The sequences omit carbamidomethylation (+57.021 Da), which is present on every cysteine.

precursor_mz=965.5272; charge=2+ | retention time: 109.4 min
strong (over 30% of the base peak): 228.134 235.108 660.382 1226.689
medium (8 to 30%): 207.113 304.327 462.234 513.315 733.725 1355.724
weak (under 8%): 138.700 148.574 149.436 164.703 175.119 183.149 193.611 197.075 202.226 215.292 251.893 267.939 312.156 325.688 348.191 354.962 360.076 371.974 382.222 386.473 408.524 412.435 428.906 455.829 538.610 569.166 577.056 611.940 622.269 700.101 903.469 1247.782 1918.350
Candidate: SFINLEPILQDFPLQR, almost certain
Matched intensity: 59%
Bonds covered: 9 of 15
Observed mass: 1929.040 Da
Order not shown by the fragments: S1-F2, P7-L9, Q10-D11, P13-Q15
Annotated peaks: 175.119: y1 | 513.315: y4 | 660.382: y5 | 903.469: y7 | 1226.689: y10 | 1355.724: y11 | 235.108: b2 | 348.191: b3 | 462.234: b4 | 207.113: a2 | 228.134: int(IN)

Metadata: Proteins were cut into peptides with trypsin. MS used: Q Exactive.